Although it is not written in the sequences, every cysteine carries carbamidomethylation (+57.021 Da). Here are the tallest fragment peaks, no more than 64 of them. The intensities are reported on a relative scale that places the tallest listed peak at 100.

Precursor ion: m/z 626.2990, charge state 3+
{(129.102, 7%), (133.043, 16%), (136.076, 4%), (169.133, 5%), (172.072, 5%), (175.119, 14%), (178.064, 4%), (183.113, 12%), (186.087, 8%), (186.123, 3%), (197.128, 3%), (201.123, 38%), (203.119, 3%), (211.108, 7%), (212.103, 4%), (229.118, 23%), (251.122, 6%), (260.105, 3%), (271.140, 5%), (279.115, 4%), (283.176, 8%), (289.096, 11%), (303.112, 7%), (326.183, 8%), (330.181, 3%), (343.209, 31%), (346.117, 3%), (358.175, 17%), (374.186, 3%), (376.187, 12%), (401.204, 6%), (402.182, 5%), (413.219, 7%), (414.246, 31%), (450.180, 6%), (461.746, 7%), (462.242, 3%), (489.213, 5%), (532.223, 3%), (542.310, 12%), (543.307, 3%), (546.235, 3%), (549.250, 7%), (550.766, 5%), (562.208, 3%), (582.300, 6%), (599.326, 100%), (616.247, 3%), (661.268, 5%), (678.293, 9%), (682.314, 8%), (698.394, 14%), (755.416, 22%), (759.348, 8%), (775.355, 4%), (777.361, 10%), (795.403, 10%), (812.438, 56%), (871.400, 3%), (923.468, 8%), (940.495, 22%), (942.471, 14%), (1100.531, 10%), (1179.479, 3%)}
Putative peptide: EVFMGNVCQGGVGQAPAR
Confidence in the match: high, 99%
Modifications: only the fixed ones
Chemical formula: C78H125N25O25S2
Calculated mass: 1875.8720 Da
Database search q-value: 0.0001
Protein: acetyl-CoA C-acetyltransferase (PSYICH_LOCUS9328, A0A9P0CYT3)
Peak labels:
133.043: C(cam) immonium
172.072: int GN
175.119: y1
186.087: int QG
201.123: a2
211.108: b2-H2O
229.118: b2
251.122: int FM-CO
260.105: int VC
271.140: int GNV
279.115: int FM
289.096: int CQ
303.112: int MGN
326.183: y3-NH3
343.209: y3
346.117: int CQG
358.175: b3-H2O
376.187: b3
402.182: int MGNV
414.246: y4
450.180: int FMGN
462.242: y10-NH3^2
489.213: b4-H2O
542.310: y5
546.235: b5-H2O
550.766: y11^2
582.300: y6-NH3
599.326: y6
661.268: b6-NH3
678.293: b6
698.394: y7
755.416: y8
759.348: b7-H2O
777.361: b7
795.403: y9-NH3
812.438: y9
923.468: y10-NH3
940.495: y10
1100.531: y11

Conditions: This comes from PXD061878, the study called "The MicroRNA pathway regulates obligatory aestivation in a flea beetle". The sample originates from Psylliodes chrysocephalus. Protein cleavage by trypsin. Instrument = Q Exactive; fragmentation = HCD.